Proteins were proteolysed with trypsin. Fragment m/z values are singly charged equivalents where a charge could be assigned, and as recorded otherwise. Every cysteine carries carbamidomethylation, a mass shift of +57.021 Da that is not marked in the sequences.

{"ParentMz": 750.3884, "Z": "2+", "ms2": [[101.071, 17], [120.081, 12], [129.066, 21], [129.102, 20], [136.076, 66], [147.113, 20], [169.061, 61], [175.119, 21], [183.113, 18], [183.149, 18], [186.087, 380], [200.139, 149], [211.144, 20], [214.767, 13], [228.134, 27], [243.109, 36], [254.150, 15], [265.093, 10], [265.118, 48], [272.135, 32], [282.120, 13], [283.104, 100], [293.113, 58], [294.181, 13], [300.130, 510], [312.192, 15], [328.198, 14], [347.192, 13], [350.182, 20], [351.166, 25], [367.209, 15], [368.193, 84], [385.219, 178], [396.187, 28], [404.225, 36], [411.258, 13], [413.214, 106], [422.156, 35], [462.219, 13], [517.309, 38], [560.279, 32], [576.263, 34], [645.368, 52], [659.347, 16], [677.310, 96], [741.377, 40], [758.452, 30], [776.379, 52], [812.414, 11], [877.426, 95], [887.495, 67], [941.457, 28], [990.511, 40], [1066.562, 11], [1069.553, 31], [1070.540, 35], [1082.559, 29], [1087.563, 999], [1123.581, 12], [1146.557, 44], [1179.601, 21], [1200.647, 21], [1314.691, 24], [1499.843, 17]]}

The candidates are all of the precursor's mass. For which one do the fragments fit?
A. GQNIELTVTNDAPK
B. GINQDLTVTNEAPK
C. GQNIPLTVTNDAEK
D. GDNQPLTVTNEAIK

C; GQNIPLTVTNDAEK.

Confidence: very strong, 99%
Matched peaks: 147.113 (y1); 347.192 (y3); 462.219 (y4); 576.263 (y5); 677.310 (y6); 776.379 (y7); 877.426 (y8); 990.511 (y9); 1087.563 (y10); 1200.647 (y11); 1314.691 (y12); 186.087 (b2); 300.130 (b3); 413.214 (b4); 129.102 (y1-H2O); 1069.553 (y10-H2O); 1070.540 (y10-NH3); 169.061 (b2-NH3); 282.120 (b3-H2O); 283.104 (b3-NH3); 396.187 (b4-NH3); 272.135 (a3); 385.219 (a4); 741.377 (precursor-H2O++); 183.149 (internal-IP-CO); 200.139 (internal-NI-CO); 211.144 (internal-IP); 228.134 (internal-NI); 243.109 (internal-QN); 294.181 (internal-PLT-H2O); 312.192 (internal-PLT); 411.258 (internal-PLTV); 101.071 (imm. Q)